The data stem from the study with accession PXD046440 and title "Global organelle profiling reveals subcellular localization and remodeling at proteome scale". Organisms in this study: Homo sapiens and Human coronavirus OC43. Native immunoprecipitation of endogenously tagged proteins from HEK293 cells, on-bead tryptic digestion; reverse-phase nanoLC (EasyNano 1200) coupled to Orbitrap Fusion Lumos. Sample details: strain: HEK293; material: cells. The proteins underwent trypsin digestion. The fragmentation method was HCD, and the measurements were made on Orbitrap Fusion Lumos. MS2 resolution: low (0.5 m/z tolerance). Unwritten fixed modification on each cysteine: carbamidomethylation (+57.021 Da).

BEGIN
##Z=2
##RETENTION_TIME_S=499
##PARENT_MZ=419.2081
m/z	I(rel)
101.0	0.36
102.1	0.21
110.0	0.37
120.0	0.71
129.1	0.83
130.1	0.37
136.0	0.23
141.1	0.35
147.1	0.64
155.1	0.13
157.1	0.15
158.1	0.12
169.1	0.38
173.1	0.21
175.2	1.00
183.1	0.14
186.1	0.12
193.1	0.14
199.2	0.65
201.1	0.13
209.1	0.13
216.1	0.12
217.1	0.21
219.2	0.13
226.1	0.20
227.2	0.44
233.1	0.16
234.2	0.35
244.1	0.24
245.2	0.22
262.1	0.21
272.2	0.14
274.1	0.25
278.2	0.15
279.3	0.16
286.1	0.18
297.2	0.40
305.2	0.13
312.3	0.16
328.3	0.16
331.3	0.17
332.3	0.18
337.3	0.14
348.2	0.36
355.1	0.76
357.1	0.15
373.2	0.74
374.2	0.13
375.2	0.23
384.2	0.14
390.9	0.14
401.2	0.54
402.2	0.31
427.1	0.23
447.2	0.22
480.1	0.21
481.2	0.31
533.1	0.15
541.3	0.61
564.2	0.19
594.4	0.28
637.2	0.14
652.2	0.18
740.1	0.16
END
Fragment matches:
imm F: 120.0
y1-18: 129.1
y1: 147.1
a2 or y2-18: 216.1
y2-17: 217.1
b2-18: 226.1
y2: 234.2
b2: 244.1
y3: 348.2
y6^2: 355.1
b3-18: 373.2
y4: 447.2
y5: 594.4
ID: ENFVNSK [99%]
Precursor mass error: -1.4 ppm
Intensity explained: 31%
Bond coverage: 6 of 6
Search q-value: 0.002
Protein: ATP-dependent RNA helicase DHX33 (DHX33, Q9H6R0)
Location: 581-587
Neutral mass: 836.402 Da
Order not shown by the fragments: none